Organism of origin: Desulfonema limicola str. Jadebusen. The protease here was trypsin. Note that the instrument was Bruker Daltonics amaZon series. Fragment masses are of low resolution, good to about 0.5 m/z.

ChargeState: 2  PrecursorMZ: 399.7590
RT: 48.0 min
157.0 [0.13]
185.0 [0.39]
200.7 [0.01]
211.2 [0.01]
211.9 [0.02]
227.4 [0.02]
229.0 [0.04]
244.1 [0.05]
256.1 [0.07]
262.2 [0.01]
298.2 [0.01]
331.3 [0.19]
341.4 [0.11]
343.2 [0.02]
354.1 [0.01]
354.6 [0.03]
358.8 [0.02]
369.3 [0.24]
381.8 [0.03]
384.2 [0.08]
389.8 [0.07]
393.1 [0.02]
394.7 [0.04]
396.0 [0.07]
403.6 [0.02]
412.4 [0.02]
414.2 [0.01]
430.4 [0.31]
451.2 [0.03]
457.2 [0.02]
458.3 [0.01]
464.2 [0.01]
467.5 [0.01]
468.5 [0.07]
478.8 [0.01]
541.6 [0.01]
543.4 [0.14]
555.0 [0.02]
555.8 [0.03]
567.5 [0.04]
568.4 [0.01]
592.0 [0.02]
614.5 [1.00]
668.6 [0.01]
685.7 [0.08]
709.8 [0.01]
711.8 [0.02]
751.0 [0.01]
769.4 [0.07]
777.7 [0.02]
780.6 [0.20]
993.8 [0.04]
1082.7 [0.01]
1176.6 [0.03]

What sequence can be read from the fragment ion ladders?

The precursor has m/z 399.7590 and charge 2+, which gives a neutral mass of 797.503 Da.

Start at 19.018 (water plus a proton) and follow the y series from the C-terminus:
y2 244.1: +225.1 = a gap (could be K/Q + P, in either order)
y3 331.3: +87.2 = S
y4 430.4: +99.1 = V
y5 543.4: +113.0 = L/I
y6 614.5: +71.1 = A
y7 685.7: +71.2 = A
End of the y ladder to MH+: 112.8 = L/I

b ions read from the N-terminal end; the starting point is a proton (1.007):
b2 185.0: +184.0 = a gap (could be A + L/I, or P + S, in either order)
b3 256.1: +71.1 = A
b4 369.3: +113.2 = L/I
b5 468.5: +99.2 = V
Delta (MH+ - H2O - last b): 312.0 = perhaps R + R

These singly charged ions give only part of the sequence: LAALVS[225.1]. Any L could be I.

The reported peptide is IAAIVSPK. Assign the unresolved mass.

PK weighs 225.148, for the gap of 225.1.
The whole peptide comes to 797.501 Da, against 797.503 measured.

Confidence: 0.99
Peak labels: 157.0 a2+, 185.0 b2+, 244.1 y2+, 256.1 b3+, 331.3 y3+, 341.4 a4+, 369.3 b4+, 430.4 y4+, 468.5 b5+, 543.4 y5+, 614.5 y6+, 685.7 y7+